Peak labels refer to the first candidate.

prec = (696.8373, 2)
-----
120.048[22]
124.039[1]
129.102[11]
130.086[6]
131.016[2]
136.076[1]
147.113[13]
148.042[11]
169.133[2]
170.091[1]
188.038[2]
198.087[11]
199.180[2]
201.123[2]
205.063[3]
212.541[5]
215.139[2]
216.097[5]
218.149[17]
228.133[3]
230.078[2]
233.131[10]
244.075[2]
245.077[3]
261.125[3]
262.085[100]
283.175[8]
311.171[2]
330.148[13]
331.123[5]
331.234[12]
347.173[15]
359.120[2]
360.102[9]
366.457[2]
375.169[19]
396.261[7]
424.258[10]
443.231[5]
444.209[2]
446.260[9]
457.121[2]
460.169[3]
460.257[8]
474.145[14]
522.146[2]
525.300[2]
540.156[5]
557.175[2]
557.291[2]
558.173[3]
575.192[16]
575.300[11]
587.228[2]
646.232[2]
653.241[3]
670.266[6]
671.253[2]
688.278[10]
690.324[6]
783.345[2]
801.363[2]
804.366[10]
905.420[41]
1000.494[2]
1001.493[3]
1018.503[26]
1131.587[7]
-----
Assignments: 147.113 (y1 +K), 218.149 (y2 +A), 331.234 (y3 +I), 446.260 (y4 +D), 575.300 (y5 +E), 690.324 (y6 +D), 804.366 (y7 +N), 905.420 (y8 +T), 1018.503 (y9 +L), 1131.587 (y10 +I), 262.085 (b3 +GGM[+15.9949]), 375.169 (b4 +I), 129.102 (y1-H2O), 130.086 (y1-NH3), 201.123 (y2-NH3), 557.291 (y5-H2O), 444.209 (y8-H2O++), 1000.494 (y9-H2O), 198.087 (b3-CH4SO), 244.075 (b3-H2O), 311.171 (b4-CH4SO), 424.258 (b5-CH4SO), 525.300 (b6-CH4SO), 347.173 (a4), 205.063 (internal GM[+15.9949]), 215.139 (internal LT), 216.097 (internal TN), 230.078 (internal ND), 233.131 (internal M[+15.9949]I-CO), 245.077 (internal DE), 261.125 (internal M[+15.9949]I), 331.123 (internal TND), 359.120 (internal NDE), 360.102 (internal DED), 460.169 (internal TNDE), 474.145 (internal NDED), 1001.493 (y9-H2O M+1)
Candidate: GGM[+15.9949]ILTNDEDIAK (almost certain, 99%)
Modified residues: oxidation on M3
Molecular formula: C57H97N15O23S
Measured neutral mass: 1391.660 Da

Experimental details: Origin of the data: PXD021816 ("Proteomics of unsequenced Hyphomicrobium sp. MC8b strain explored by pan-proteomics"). The sample is from Hyphomicrobium sp. MC8b. Experimental condition: strain: MC8b; material: cells; medium: mineral minimal medium; time: exponential phase; genome: PRJEB40967. The peptides result from digestion with trypsin. These spectra were measured on Q Exactive HF.